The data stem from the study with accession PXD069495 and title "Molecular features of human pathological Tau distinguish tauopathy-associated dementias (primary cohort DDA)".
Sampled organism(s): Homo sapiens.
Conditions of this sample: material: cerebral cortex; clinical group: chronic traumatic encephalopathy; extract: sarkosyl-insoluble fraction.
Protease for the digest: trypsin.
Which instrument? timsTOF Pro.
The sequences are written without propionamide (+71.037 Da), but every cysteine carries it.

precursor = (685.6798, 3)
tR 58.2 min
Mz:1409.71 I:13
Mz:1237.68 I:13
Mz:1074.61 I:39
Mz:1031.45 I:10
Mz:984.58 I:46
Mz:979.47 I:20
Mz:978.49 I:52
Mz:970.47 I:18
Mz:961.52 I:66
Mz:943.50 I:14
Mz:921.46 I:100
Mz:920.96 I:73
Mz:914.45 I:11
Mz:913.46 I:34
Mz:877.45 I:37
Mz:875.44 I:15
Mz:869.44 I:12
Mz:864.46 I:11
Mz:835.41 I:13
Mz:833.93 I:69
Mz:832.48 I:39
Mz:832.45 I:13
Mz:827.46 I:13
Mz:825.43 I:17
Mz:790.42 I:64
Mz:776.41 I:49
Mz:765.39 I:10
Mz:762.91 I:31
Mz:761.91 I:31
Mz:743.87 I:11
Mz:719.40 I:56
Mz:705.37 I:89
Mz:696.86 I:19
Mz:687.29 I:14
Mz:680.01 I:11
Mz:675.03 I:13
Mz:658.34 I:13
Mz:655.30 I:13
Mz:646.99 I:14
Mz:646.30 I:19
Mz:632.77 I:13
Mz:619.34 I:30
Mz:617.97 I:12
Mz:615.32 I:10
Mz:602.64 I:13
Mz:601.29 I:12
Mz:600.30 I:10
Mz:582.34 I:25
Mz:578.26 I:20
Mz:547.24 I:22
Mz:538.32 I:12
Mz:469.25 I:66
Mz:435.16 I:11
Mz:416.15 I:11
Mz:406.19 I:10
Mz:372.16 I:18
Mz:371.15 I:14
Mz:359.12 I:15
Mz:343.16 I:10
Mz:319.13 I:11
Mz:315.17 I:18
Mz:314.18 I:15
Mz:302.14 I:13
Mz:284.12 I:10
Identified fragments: {"469.25": "y4", "582.34": "y5 +I", "719.40": "y6 +H", "832.48": "y7 +L", "961.52": "y8 +E", "1074.61": "y9 +L", "1237.68": "y10 +Y", "619.34": "y10 2+", "1409.71": "y12 +GD", "705.37": "y12 2+", "761.91": "y13 2+ +L", "790.42": "y14 2+ +G", "833.93": "y15 2+ +S", "877.45": "y16 2+ +S", "920.96": "y17 2+ +S", "978.49": "y18 2+ +D", "302.14": "b3 +VDS", "646.30": "b7", "314.18": "y3-H2O", "315.17": "y3-NH3", "943.50": "y8-H2O", "696.86": "y12-NH3 2+", "825.43": "y15-NH3 2+", "284.12": "b3-H2O", "371.15": "b4-H2O", "680.01": "precursor-NH3 3+", "343.16": "internal GLGD", "921.46": "y17 2+ 13C"}
Likeliest peptide: VDSSSGLGDYLELHIHQGK
Posterior probability: 99%
Chemical formula: C89H139N25O31
Calculated monoisotopic mass: 2054.0069 Da
Intensity explained: 64%
Order not shown by the fragments: G8-D9, H16-K19